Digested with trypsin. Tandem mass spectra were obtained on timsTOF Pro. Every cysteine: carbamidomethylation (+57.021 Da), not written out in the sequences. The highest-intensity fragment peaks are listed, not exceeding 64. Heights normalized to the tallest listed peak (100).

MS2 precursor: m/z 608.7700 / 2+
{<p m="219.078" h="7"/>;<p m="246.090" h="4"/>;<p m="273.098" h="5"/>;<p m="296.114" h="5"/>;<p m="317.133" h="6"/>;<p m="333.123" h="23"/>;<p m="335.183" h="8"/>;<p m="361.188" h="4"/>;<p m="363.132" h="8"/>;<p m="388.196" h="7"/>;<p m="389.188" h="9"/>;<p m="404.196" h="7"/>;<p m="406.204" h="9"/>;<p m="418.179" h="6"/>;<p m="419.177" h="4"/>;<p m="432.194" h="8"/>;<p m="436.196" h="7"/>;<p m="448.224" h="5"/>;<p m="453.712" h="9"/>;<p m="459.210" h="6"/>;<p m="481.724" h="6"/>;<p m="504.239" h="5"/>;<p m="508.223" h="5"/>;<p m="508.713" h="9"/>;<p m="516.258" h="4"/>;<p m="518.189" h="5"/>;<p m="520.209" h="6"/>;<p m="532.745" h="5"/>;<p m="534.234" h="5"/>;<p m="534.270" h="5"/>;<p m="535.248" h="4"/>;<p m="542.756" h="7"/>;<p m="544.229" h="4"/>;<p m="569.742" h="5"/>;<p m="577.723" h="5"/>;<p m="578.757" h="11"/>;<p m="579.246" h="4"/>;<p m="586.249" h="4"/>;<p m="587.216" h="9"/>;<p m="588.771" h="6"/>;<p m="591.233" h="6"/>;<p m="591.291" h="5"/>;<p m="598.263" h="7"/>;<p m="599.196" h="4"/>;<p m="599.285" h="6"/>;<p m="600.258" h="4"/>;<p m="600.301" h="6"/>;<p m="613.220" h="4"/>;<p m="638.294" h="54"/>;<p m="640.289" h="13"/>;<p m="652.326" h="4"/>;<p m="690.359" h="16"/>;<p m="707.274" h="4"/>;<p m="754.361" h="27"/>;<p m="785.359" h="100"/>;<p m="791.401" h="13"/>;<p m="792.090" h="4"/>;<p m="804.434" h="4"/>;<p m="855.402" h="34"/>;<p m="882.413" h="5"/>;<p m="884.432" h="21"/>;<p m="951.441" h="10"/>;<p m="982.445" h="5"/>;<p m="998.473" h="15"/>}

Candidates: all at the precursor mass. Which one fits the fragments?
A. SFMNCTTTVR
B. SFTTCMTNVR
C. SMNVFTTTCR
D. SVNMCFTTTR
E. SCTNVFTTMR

Pick C, SMNVFTTTCR.

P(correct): 90%
What each peak is: 785.359 -> y6, 638.294 -> y5, 333.123 -> b3, 884.432 -> y7, 998.473 -> y8, 432.194 -> b4, 404.196 -> a4, 219.078 -> b2, 436.196 -> y3, 418.179 -> y3-H2O, 520.209 -> y4-NH3, 882.413 -> b8, 246.090 -> int. MN, 361.188 -> int. NVF, 419.177 -> y3-NH3, 600.258 -> prec-NH3²⁺
Probable co-eluting peptide: TTCTGVEM[Oxidation]FR, charge 2, m/z 609.27; its peaks: 363.132 -> b3, 598.263 -> y4, 754.361 -> y6, 855.402 -> y7